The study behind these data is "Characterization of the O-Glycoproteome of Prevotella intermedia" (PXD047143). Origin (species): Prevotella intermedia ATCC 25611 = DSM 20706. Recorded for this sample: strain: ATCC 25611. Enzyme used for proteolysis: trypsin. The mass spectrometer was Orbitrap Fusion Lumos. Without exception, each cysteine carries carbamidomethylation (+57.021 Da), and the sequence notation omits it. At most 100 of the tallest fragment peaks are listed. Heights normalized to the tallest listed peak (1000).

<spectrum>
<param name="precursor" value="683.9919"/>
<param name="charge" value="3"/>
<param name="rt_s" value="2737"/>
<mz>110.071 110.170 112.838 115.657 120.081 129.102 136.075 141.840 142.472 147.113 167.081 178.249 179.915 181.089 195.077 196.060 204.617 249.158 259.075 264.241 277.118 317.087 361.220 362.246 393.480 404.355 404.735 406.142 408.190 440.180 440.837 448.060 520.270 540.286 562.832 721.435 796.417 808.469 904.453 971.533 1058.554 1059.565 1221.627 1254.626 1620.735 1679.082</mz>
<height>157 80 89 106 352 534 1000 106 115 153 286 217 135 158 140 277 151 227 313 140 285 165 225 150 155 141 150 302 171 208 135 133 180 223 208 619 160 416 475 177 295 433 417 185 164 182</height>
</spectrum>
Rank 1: EM(+15.99)FEYLYSYSPLHNLK (prob. 0.90)
Modifications: oxidation on M2; Chemical formula: C96H136N20O28S; Error: -0.7 ppm; Explained intensity: 51%; Bonds covered: 6 of 15; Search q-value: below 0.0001; Neutral mass: 2048.954 Da; Residues the ladder does not order: E1-L6, P11-L15
Matched peaks: Imm-Y (136.075); y6+ (721.435); y1-H2O+ (129.102); y10+ (1221.627); y7+ (808.469); Imm-F (120.081); b2-H2O+ (259.075); b3-H2O+ (406.142); y9+ (1058.554); internal FE (277.118); y6++ (361.220); internal FEY (440.180); y8+ (971.533); Imm-H (110.071); y1+ (147.113); y7++ (404.735)